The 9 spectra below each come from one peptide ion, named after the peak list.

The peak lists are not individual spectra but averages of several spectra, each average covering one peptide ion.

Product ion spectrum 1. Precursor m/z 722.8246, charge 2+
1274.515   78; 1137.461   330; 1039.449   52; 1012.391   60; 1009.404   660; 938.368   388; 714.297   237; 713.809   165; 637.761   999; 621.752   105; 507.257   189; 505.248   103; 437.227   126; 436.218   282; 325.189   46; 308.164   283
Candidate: VAHQAGC[Carbamidomethyl]TDVAC[Carbamidomethyl]R
Assignment confidence: confident, 99%
Alternatives: none
Calculated mass: 1443.6347 Da
Stretches of unproven order: V1-A2, G6-D9, A11-R13
Marked peaks: 505.25 = y4, 938.37 = y8, 1009.40 = y9, 1137.46 = y10, 1274.52 = y11, 637.76 = y11++, 308.16 = b3, 436.22 = b4, 507.26 = b5, 1039.45 = b10, 713.81 = prec-H2O++, 714.30 = prec-NH3++, 437.23 = b4 iso1

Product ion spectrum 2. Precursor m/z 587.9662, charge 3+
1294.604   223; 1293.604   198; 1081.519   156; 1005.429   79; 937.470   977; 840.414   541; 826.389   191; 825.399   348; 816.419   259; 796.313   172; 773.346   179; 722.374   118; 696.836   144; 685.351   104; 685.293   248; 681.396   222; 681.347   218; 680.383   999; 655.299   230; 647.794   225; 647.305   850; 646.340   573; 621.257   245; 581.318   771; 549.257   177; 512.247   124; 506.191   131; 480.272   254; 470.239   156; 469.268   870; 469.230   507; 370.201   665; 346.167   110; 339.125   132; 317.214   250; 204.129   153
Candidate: VAAQVPDSGPC[Carbamidomethyl]VTYIGK
Assignment confidence: confident, 99%
Alternatives: none
Calculated mass: 1760.8767 Da
Stretches of unproven order: V1-Q4, P6-D7, S8-G9, G16-K17
Marked peaks: 204.13 = y2, 317.21 = y3, 480.27 = y4, 581.32 = y5, 680.38 = y6, 840.41 = y7, 937.47 = y8, 469.23 = y8++, 1081.52 = y10, 1293.60 = y12, 647.31 = y12++, 696.84 = y13++, 370.20 = b4, 469.27 = b5, 681.35 = b7, 825.40 = b9, 621.26 = internal PC[Carbamidomethyl]VTY, 681.40 = y6 iso1, 826.39 = b9 iso1, 1294.60 = y12 iso1

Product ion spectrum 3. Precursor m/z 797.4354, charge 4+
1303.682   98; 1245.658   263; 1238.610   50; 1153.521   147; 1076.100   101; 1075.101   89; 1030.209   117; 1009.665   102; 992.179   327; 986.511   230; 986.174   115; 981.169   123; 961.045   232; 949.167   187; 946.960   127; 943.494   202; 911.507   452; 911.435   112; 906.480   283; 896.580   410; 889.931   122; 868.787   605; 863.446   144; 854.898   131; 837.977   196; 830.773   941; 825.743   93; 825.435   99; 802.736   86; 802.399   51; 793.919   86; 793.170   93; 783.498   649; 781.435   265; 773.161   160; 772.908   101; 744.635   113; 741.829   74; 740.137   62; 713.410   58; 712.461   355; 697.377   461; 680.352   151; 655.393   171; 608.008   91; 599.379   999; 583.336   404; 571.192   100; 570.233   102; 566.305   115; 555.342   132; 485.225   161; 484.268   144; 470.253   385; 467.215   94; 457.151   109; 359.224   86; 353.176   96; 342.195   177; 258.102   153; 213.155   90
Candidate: VLEQLNPDEDLVFIHDYHLLALPTILR
Assignment confidence: confident, 99%
Alternatives: none
Calculated mass: 3185.7125 Da
Stretches of unproven order: V1-L2, P7-E9, H15-D16, Y17-H18, P23-R27
Marked peaks: 599.38 = y5, 712.46 = y6, 783.50 = y7, 896.58 = y8, 1009.67 = y9, 655.39 = y11++, 781.44 = y13++, 837.98 = y14++, 911.51 = y15++, 608.01 = y15+++, 961.05 = y16++, 1075.10 = y18++, 1245.66 = y21++, 830.77 = y21+++, 868.79 = y22+++, 906.48 = y23+++, 949.17 = y24+++, 992.18 = y25+++, 213.16 = b2, 342.20 = b3, 470.25 = b4, 583.34 = b5, 697.38 = b6, 1153.52 = b10, 825.74 = b21+++, 863.45 = b22+++, 566.31 = b5-NH3, 680.35 = b6-NH3, 555.34 = a5, 793.17 = prec-NH3++++, 258.10 = internal EQ, 457.15 = internal PDED, 484.27 = internal LEQL, 485.23 = internal EQLN, 570.23 = internal PDEDL

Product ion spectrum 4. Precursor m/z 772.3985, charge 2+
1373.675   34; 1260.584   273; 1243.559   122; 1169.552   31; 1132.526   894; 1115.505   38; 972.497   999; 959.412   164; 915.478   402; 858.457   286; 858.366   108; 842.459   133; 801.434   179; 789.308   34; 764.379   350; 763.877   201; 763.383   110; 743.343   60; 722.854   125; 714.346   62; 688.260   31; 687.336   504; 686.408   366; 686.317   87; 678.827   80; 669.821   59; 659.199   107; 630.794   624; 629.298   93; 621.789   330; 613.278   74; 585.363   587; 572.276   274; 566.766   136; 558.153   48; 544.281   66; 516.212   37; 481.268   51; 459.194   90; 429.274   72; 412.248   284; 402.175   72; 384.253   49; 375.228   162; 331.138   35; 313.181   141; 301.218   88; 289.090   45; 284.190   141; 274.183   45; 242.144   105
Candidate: VAIQC[Carbamidomethyl]GGGDTPLTVR
Assignment confidence: confident, 99%
Alternatives: none
Calculated mass: 1542.7824 Da
Stretches of unproven order: P11-L12, V14-R15
Marked peaks: 274.18 = y2, 375.23 = y3, 585.36 = y5, 686.41 = y6, 801.43 = y7, 858.46 = y8, 915.48 = y9, 972.50 = y10, 1132.53 = y11, 566.77 = y11++, 1260.58 = y12, 630.79 = y12++, 1373.68 = y13, 687.34 = y13++, 722.85 = y14++, 284.19 = b3, 412.25 = b4, 572.28 = b5, 629.30 = b6, 686.32 = b7, 743.34 = b8, 858.37 = b9, 959.41 = b10, 1169.55 = b12, 1115.51 = y11-NH3, 1243.56 = y12-NH3, 621.79 = y12-H2O++, 678.83 = y13-NH3++, 714.35 = y14-NH3++, 384.25 = a4, 544.28 = a5, 763.38 = prec-H2O++, 763.88 = prec-NH3++, 242.14 = internal IQ, 289.09 = internal QC[Carbamidomethyl], 313.18 = internal AIQ, 402.18 = internal IQC[Carbamidomethyl], 459.19 = internal IQC[Carbamidomethyl]G, 764.38 = prec-NH3++ iso1

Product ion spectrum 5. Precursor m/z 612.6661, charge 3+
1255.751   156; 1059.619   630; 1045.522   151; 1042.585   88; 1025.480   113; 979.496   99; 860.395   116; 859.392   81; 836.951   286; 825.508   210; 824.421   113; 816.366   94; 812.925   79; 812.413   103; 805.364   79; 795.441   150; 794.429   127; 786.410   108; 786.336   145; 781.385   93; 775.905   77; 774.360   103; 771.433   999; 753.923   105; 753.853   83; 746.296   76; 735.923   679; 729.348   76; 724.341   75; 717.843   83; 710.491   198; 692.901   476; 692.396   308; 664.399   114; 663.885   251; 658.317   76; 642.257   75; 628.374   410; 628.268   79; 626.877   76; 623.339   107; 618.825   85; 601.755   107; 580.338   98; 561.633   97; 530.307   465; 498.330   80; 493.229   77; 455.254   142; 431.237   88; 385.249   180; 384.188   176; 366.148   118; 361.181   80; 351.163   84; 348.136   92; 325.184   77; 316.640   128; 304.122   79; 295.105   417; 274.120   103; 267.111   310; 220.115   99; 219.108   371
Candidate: YMASGAPVPHDLVLPLR
Assignment confidence: confident, 99%
Alternatives: none
Calculated mass: 1834.9764 Da
Stretches of unproven order: P7-V8, P9-H10, L12-V13, P15-R17
Marked peaks: 385.25 = y3, 498.33 = y4, 710.49 = y6, 825.51 = y7, 1059.62 = y9, 530.31 = y9++, 1255.75 = y11, 628.37 = y11++, 663.89 = y12++, 692.40 = y13++, 735.92 = y14++, 771.43 = y15++, 836.95 = y16++, 295.11 = b2, 366.15 = b3, 1042.59 = y9-NH3, 348.14 = b3-H2O, 267.11 = a2, 325.18 = internal GAPV, 431.24 = internal PVPH, 692.90 = y13++ iso1

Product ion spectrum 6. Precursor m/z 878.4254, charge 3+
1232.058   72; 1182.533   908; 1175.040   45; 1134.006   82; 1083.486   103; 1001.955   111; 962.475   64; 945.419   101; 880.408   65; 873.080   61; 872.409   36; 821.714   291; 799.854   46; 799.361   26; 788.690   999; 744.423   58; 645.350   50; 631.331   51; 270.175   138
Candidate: VAVPTYIYELYDEDTRPGSTSEK
Assignment confidence: fairly confident, 90%
Alternatives: none
Calculated mass: 2632.2544 Da
Stretches of unproven order: V1-A2, Y8-E9, L10-D14, T15-K23
Marked peaks: 962.48 = y9, 799.36 = y14++, 945.42 = y16++, 1001.96 = y17++, 1083.49 = y18++, 1134.01 = y19++, 1182.53 = y20++, 788.69 = y20+++, 1232.06 = y21++, 821.71 = y21+++, 270.18 = b3, 631.33 = b6, 744.42 = b7, 872.41 = prec-H2O+++, 799.85 = y14++ iso1

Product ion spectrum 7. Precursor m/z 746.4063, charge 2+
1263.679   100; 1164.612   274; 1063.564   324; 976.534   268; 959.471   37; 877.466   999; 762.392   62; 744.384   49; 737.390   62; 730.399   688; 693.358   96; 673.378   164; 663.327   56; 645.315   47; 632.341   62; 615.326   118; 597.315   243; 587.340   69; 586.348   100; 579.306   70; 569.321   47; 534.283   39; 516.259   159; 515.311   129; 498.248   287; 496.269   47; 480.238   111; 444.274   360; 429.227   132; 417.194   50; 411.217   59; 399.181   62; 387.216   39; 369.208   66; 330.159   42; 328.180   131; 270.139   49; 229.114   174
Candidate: VEVTSVFGSAAPSLK
Assignment confidence: confident, 99%
Alternatives: none
Calculated mass: 1490.7981 Da
Stretches of unproven order: V1-E2, P12-K15
Marked peaks: 444.27 = y4, 515.31 = y5, 586.35 = y6, 673.38 = y7, 730.40 = y8, 877.47 = y9, 976.53 = y10, 1063.56 = y11, 1164.61 = y12, 1263.68 = y13, 632.34 = y13++, 229.11 = b2, 328.18 = b3, 429.23 = b4, 516.26 = b5, 615.33 = b6, 762.39 = b7, 569.32 = y6-NH3, 411.22 = b4-H2O, 498.25 = b5-H2O, 597.32 = b6-H2O, 744.38 = b7-H2O, 959.47 = b10-H2O, 587.34 = a6, 737.39 = prec-H2O++, 330.16 = internal EVT, 369.21 = internal APSL, 387.22 = internal VTSV, 417.19 = internal EVTS

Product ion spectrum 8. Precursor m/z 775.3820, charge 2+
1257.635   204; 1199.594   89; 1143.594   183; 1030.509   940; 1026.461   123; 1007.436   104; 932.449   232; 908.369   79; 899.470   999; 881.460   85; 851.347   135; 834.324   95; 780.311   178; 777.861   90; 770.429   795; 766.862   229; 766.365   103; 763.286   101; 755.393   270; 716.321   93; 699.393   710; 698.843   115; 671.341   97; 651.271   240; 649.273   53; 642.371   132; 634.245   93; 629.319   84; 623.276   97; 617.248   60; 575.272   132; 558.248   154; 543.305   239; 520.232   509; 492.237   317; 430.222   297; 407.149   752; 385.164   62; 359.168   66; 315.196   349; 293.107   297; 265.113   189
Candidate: YENLMEAGVIDPAK
Assignment confidence: confident, 99%
Alternatives: none
Calculated mass: 1548.7494 Da
Stretches of unproven order: Y1-E2, P12-K14
Marked peaks: 315.20 = y3, 430.22 = y4, 543.31 = y5, 642.37 = y6, 699.39 = y7, 770.43 = y8, 899.47 = y9, 1030.51 = y10, 1143.59 = y11, 1257.64 = y12, 629.32 = y12++, 293.11 = b2, 407.15 = b3, 520.23 = b4, 651.27 = b5, 780.31 = b6, 851.35 = b7, 908.37 = b8, 1007.44 = b9, 881.46 = y9-H2O, 634.25 = b5-NH3, 763.29 = b6-NH3, 834.32 = b7-NH3, 265.11 = a2, 492.24 = a4, 623.28 = a5, 766.37 = prec-H2O++, 766.86 = prec-NH3++, 359.17 = internal NLM

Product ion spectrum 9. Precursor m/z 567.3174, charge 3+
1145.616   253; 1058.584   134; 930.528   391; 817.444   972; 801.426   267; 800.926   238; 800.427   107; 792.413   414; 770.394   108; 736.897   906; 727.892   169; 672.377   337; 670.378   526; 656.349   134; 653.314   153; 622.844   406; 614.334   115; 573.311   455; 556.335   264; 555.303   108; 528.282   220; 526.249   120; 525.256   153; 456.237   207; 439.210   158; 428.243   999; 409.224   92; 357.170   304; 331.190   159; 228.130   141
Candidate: VQEVVSQIFNKPPSK
Assignment confidence: confident, 99%
Alternatives: none
Calculated mass: 1698.9305 Da
Stretches of unproven order: P13-K15
Marked peaks: 331.19 = y3, 428.24 = y4, 556.34 = y5, 670.38 = y6, 817.44 = y7, 409.22 = y7++, 930.53 = y8, 1058.58 = y9, 1145.62 = y10, 573.31 = y10++, 622.84 = y11++, 672.38 = y12++, 736.90 = y13++, 800.93 = y14++, 228.13 = b2, 357.17 = b3, 456.24 = b4, 555.30 = b5, 770.39 = b7, 800.43 = y7-NH3, 614.33 = y11-NH3++, 727.89 = y13-H2O++, 792.41 = y14-NH3++, 439.21 = b4-NH3, 801.43 = y14++ iso1

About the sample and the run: Derived from Zea mays. Spectra were acquired by CID fragmentation.